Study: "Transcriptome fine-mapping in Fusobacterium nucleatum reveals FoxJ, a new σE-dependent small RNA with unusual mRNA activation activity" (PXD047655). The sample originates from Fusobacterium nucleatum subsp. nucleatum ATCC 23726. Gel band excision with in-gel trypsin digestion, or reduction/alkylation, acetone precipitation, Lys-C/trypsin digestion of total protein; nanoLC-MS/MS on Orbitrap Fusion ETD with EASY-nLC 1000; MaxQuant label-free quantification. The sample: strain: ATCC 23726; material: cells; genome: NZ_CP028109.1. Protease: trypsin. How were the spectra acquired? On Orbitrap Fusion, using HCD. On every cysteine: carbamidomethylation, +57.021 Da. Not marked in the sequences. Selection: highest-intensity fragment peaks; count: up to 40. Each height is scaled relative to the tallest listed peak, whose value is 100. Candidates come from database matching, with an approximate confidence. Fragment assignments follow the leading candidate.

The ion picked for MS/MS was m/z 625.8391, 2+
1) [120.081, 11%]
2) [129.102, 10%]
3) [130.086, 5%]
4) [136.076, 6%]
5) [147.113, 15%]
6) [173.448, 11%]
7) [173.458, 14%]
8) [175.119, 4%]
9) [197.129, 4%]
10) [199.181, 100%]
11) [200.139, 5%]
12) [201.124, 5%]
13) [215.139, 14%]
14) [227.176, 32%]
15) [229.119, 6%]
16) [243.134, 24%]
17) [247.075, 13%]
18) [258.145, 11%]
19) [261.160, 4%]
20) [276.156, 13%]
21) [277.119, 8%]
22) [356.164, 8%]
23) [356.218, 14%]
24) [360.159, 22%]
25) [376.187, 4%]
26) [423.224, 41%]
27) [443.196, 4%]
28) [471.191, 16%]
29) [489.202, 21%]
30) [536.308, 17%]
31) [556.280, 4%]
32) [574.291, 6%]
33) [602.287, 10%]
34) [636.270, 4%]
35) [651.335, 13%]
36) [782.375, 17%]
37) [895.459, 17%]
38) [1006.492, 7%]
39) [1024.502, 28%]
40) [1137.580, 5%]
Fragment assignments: y1 = 147.113; y2 = 276.156; y3 = 423.224; y4 = 536.308; y5 = 651.335; y6 = 782.375; y7 = 895.459; y8 = 1024.502; y9 = 1137.580; b2 = 227.176; b3 = 356.218; y1-H2O = 129.102; y1-NH3 = 130.086; y2-H2O = 258.145; y8-H2O = 1006.492; a2 = 199.181; internal-DI-CO = 201.124; internal-IE-CO = 215.139; internal-DI = 229.119; internal-IE = 243.134; internal-MD = 247.075; internal-IF = 261.160; internal-FE = 277.119; internal-LMD = 360.159; internal-DIF = 376.187; internal-ELMD = 489.202; immonium F = 120.081
Rank 1: IIELMDIFEK
Estimated confidence: high
Modifications: none; Calculated monoisotopic mass: 1249.6628 Da; Intensity explained: 83%; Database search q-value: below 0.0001; Protein match: Type I restriction enzyme R protein N-terminal domain-containing protein (HMPREF0397_0211, D5RAH6); Taxon: Fusobacterium nucleatum; Observed mass: 1249.664 Da; Order not fixed by the main ion series: none